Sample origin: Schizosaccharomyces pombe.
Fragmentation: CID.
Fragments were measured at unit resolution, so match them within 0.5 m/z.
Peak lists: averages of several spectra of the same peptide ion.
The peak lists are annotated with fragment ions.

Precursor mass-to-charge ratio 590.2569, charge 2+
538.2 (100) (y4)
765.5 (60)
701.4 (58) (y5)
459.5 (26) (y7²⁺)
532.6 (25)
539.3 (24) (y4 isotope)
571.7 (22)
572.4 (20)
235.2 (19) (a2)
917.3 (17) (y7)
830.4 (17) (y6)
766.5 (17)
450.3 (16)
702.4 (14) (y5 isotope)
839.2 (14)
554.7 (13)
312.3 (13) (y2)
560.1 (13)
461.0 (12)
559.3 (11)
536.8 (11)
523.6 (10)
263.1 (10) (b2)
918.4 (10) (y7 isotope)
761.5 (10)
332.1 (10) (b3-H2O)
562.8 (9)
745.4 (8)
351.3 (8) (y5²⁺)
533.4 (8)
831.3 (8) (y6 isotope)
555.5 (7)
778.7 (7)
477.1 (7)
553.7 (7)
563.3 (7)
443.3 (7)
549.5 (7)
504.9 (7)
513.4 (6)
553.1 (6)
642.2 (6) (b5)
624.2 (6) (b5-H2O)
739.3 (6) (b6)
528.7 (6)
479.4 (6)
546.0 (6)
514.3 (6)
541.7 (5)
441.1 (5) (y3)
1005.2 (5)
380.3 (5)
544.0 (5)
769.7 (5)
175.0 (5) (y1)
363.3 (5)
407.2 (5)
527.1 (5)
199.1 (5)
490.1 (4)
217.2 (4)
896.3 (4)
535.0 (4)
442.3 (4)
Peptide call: DFSEYPEHR
Estimated probability: 0.99
Next best: none
Bonds covered: 7 of 8